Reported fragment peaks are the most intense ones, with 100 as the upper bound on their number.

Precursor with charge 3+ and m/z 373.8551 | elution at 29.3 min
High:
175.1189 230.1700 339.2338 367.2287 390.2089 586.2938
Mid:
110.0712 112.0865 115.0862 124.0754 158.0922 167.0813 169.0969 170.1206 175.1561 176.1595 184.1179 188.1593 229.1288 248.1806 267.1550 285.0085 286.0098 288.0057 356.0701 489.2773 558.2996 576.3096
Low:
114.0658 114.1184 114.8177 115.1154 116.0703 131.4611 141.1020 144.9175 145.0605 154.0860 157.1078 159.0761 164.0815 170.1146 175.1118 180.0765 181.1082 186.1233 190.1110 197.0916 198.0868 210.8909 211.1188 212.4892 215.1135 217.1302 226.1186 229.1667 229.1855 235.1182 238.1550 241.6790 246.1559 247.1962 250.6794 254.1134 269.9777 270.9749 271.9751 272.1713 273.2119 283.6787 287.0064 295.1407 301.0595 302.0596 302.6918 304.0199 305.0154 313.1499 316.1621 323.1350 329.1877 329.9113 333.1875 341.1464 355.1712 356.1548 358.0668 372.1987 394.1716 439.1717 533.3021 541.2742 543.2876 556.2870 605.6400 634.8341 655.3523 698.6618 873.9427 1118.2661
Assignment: [TMT6plex]-HPS[Phospho]VGSAR 0.99
Modified residues: a TMT 6/10/11-plex tag on the N-terminus and phosphorylation on S3 | Theoretical neutral mass: 1118.5437 Da | Precursor error: -0.2 ppm | Backbone bonds with an ion: 6 of 7 | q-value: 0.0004 | From protein: Fibroblast growth factor receptor substrate 2 (FRS2, Q8WU20) | Observed mass: 1118.543 Da
Peak annotations: {"intact tag": 230.1700, "b1": 367.2287, "a1": 339.2338, "y4": 390.2089, "y1": 175.1189, "y6-H3PO4": 558.2996, "y1-NH3": 158.0922, "imm. H": 110.0712, "b3-H3PO4²⁺": 267.1550, "y2-NH3": 229.1288, "y5": 489.2773, "imm. R-NH3": 112.0865, "b1²⁺": 184.1179, "y3": 333.1875, "y7-H3PO4": 655.3523, "b3-H3PO4": 533.3021, "y2": 246.1559, "y4-H2O": 372.1987, "y3-NH3": 316.1621, "y1-H2O": 157.1078}

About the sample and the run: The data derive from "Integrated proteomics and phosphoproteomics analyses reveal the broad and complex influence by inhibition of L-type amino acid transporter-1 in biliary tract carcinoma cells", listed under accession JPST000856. This sample is of Homo sapiens origin. Sample details: strain: KKU-213; material: biliary tract cancer cells; extract: IMAC phosphopeptide enrichment. The digesting enzyme was trypsin. The instrument was Q Exactive.